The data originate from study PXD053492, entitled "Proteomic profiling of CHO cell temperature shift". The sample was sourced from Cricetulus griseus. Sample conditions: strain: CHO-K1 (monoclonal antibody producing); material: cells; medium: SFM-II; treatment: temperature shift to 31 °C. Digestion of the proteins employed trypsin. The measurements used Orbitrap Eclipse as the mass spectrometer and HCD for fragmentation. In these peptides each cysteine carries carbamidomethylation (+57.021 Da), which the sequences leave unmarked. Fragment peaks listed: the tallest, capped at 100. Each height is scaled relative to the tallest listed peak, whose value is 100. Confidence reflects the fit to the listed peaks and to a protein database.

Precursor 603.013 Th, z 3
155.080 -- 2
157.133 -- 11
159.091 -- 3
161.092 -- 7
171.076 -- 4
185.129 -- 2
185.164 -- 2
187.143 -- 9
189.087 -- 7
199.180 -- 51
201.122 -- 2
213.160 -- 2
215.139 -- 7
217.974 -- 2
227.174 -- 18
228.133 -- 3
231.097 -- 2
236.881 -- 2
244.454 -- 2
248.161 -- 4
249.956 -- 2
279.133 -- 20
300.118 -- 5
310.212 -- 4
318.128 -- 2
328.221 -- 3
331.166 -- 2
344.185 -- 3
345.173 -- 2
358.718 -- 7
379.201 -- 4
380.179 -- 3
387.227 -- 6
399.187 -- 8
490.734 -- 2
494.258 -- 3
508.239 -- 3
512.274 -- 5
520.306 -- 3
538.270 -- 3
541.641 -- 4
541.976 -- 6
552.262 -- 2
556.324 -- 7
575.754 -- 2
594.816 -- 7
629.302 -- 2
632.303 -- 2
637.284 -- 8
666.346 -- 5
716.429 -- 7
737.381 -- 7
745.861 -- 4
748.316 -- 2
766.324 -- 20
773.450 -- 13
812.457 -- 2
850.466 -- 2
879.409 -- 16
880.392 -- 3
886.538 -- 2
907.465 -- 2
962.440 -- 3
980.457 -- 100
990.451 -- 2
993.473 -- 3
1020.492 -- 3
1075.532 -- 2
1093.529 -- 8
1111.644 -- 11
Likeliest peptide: ALPATEIPGALGPVTSGKK (90%)
PTMs: none | Molecular formula: C81H139N21O25 | Neutral mass: 1806.017 Da | Residues the ladder does not order: A1-L2, P3-I7, P8-G9, P13-V14, T15-K19
Ions assigned:
* 157.13 = a2
* 185.13 = b2
* 358.72 = y7^2+
* 387.23 = y8^2+
* 520.31 = y5
* 541.64 = y17^3+
* 541.98 = y17^3+ isotope
* 556.32 = y12^2+
* 716.43 = y7
* 773.45 = y8
* 850.47 = b9
* 886.54 = y9
* 1111.64 = y12
Likely interfering peptide: LITLEEEMTK (2+), giving b2 227.17, y2 248.16, b3 328.22, y3 379.20, y4 508.24, y5 637.28, y6 766.32, y7 879.41, y8 980.46